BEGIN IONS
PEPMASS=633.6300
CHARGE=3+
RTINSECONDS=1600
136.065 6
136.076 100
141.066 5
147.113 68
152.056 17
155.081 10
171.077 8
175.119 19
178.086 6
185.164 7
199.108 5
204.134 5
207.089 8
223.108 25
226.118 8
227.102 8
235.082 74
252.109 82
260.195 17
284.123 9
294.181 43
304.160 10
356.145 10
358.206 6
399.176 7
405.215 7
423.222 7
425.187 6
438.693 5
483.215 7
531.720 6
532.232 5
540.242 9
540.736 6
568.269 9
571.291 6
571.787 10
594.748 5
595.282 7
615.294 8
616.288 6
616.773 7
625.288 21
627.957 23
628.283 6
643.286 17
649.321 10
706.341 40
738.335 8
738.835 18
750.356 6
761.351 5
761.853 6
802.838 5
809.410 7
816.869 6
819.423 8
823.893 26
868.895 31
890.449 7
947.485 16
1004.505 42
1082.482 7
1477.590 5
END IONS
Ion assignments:
- b_2, 252.109
- b_2-NH3, 235.082
- y_1, 147.113
- y_2, 294.181
- y_10, 1004.505
- y_6, 706.341
- y_15++, 823.893
- b_12++, 625.288
- b_14++ 13C, 738.835
- y_9, 947.485
- internal-GP, 155.081
- y_5, 649.321
- internal-PEE, 356.145
- b_10++, 540.242
- internal-GPE, 284.123
- internal-PE, 227.102
- y_7, 819.423
- b_14++, 738.335
- b_12-NH3++, 616.773
- y_3-H2O, 405.215
- y_16+++, 595.282
- y_3, 423.222
- b_3, 399.176
- y_14++, 750.356
- b_10-NH3++, 531.720
- b_12-H2O++, 616.288
- b_7-H2O++, 438.693
- internal-PE-CO, 199.108
Peptide call: NHFDKDHGGALGPEEFK picked at isotope +1
Match confidence: highly likely
Molecular formula: C84H120N24O27; Theoretical neutral mass: 1896.8755 Da; Share of listed intensity explained: 57%; Backbone bonds with an ion: 11 of 16; Protein match: Alpha-actinin-4 (ACTN4, O43707); Location: 775-791; Organism: Homo sapiens; Residues whose order the peaks leave open: D4-H7, G9-A10, P13-E14

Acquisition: Source organism: Homo sapiens. Recorded for this sample: material: saphenous vein tissue; clinical group: normal saphenous vein; extract: 0.5 M NaCl extract. Peptide fragmentation: HCD.